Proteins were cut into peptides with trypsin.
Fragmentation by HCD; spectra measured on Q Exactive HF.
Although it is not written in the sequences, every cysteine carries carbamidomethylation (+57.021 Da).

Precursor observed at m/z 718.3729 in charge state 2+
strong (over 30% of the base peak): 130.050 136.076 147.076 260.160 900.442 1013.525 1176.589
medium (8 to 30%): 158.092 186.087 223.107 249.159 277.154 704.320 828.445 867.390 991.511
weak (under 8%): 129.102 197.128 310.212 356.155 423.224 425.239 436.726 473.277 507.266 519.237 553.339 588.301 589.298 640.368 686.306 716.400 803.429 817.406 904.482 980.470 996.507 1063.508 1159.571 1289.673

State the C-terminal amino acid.
Q = glutamine.

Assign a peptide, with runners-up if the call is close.
NASTSKDPVLYIQ
P(correct): 99%

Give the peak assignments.
147.076 -> y1; 136.076 -> imm. Y; 260.160 -> y2; 1013.525 -> b10; 130.050 -> y1-NH3; 1176.589 -> b11; 900.442 -> b9; 704.320 -> b7; 186.087 -> b2; 249.159 -> internal LY-CO; 158.092 -> a2; 277.154 -> internal LY; 507.266 -> b10^2; 589.298 -> b6; 423.224 -> y3; 425.239 -> internal DPVL; 473.277 -> internal PVLY; 686.306 -> b7-H2O; 1289.673 -> b12; 996.507 -> b10-NH3; 197.128 -> internal PV; 1159.571 -> b11-NH3; 356.155 -> b4-H2O; 310.212 -> internal PVL

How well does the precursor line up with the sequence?
theoretical_mz=718.3750; error=-2.9 ppm.